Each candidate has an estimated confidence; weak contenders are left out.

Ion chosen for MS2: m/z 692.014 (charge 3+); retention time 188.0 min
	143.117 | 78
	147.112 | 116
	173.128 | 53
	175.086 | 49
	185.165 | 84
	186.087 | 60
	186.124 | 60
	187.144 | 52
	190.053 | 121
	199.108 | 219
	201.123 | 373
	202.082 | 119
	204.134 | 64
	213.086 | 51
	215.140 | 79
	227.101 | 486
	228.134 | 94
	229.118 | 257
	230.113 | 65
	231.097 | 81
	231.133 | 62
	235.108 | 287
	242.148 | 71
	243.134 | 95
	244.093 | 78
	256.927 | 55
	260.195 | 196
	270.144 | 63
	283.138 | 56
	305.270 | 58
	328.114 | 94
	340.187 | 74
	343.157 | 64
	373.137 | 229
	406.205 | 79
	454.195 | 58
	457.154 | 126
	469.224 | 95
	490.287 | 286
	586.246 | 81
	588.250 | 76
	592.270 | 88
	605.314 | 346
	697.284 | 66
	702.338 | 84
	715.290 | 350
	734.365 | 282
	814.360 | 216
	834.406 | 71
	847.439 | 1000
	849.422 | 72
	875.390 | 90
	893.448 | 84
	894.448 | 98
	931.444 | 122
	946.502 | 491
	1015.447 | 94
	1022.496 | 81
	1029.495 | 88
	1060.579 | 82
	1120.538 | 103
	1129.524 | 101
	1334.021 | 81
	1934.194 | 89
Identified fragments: 147.112 y1; 260.195 y2; 490.287 y4; 605.314 y5; 734.365 y6; 847.439 y7; 946.502 y8; 229.118 b2; 343.157 b3; 715.290 b6; 814.360 b7; 1015.447 b9; 454.195 b4-17; 697.284 b6-18; 201.123 a2; 202.082 int. SN; 213.086 int. TE-18; 215.140 int. IE-28; 228.134 int. NL; 231.097 int. TE; 243.134 int. IE; 244.093 int. EN; 373.137 int. QEN[+0.9840]
Proposed peptide: VENQEN[+0.9840]VSNLVIEDTELK
Assignment confidence: medium, 80%
Next best: VENQ[+0.9840]ENVSNLVIEDTELK (very low, 15%)
Same sequence; the site is what is uncertain.
Protein: Adenylyl cyclase-associated protein 1 (CAP1, Q01518)

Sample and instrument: Sample: Homo sapiens. The sample: method: SILAC spike-in standard, Q Exactive LC-MS/MS. Protein cleavage by trypsin. Fragmentation = HCD.